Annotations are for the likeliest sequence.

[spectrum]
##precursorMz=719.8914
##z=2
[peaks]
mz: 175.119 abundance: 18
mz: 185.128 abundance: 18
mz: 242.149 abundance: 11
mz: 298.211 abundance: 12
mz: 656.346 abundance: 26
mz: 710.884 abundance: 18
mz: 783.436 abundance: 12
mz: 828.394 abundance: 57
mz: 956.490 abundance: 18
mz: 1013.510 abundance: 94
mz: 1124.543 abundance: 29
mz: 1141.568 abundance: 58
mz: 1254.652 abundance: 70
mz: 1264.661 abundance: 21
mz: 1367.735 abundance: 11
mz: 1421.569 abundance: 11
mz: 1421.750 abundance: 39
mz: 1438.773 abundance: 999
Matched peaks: 175.12 y1, 656.35 y5, 828.39 y7, 956.49 y8, 1013.51 y9, 1141.57 y10, 1254.65 y11, 1367.74 y12, 185.13 b2, 298.21 b3, 783.44 b8, 1264.66 b12, 1124.54 y10-NH3, 710.88 precursor-H2O²⁺, 1438.77 precursor
Peptide call: ALLQGKGDSEHKR
Confidence in the match: high
Alternatives: none close
Modified residues: none; Monoisotopic mass: 1437.7688 Da; Precursor error: -0.4 ppm; Bond coverage: 8 of 12; Order not fixed by the main ion series: G7-D8, S9-K12

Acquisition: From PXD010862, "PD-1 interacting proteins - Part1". Organism(s): Mus musculus. Experimental condition: material: CD4+ effector T cells; extract: Strep-Tactin affinity purification of PD-1 complexes. Digestion: trypsin. Acquisition was done on Orbitrap Fusion Lumos. Multiply charged fragments may be listed at their singly charged m/z, since the data were charge-deconvoluted.